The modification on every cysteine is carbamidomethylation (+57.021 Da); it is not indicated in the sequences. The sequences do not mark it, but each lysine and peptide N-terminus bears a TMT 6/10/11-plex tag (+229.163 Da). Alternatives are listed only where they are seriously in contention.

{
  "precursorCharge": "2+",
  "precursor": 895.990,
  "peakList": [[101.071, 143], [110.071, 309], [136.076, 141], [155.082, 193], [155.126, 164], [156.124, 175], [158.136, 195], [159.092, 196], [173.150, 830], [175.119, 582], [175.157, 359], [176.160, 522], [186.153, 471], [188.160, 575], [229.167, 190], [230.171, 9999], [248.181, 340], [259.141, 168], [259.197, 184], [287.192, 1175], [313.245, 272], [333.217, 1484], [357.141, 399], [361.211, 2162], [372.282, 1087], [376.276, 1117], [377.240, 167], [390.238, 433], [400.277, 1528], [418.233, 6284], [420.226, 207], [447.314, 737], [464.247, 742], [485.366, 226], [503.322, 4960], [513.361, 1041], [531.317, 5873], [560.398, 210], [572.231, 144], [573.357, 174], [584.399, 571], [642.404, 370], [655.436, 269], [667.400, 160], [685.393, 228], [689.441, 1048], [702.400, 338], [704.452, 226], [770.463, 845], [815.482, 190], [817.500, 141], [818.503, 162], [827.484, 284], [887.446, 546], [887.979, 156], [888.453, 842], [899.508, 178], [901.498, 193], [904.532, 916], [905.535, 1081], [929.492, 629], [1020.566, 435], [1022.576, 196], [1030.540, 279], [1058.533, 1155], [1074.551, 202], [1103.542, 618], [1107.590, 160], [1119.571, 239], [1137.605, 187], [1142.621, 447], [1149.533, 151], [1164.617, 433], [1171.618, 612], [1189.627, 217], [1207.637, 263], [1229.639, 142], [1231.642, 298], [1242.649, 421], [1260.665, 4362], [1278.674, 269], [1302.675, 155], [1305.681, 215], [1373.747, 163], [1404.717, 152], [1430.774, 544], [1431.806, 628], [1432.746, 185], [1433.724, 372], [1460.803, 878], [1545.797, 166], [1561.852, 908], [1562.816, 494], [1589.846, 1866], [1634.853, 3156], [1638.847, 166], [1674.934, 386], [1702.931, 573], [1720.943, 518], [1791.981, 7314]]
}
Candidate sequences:
1. MGLPGSDSQKELA (prob. 99%)
PTMs: only the fixed ones
Molecular formula: C71[13C]8H133N17[15N]2O25S
Calculated monoisotopic mass: 1789.9650 Da
Share of listed intensity explained: 48%
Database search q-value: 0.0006
Protein: NHS-like protein 3 (NHSL3, Q9P206)
Position in protein: 1023-1035
Identified fragments: y4 689.441; y5 817.500; y6 904.532; y10 1260.665; y11 1373.747; y12 1430.774; b1 361.211; b2 418.233; b3 531.317; b5 685.393; b7 887.446; y10-H2O 1242.649; a1 333.217; a2 390.238; a3 503.322; internal PGSD 357.141; internal PGSDSQ 572.231; internal SQK 573.357; internal SQKE 702.400; Q immonium 101.071; tag ion 230.171

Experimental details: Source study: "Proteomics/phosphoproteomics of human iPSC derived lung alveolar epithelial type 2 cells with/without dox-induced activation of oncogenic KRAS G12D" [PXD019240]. Species of origin: Homo sapiens. Recorded for this sample: strain: iPSC line with NKX2-1 GFP and SFTPC tdTomato reporters; material: iPSC-derived alveolar epithelial type 2 cells; genotype: doxycycline-inducible KRAS G12D in AAVS1; extract: whole proteome; tmt mix: doxycycline vs vehicle. The sample was digested using trypsin. Instrument: Q Exactive HF-X. Note that fragments of known charge are reported as if singly charged.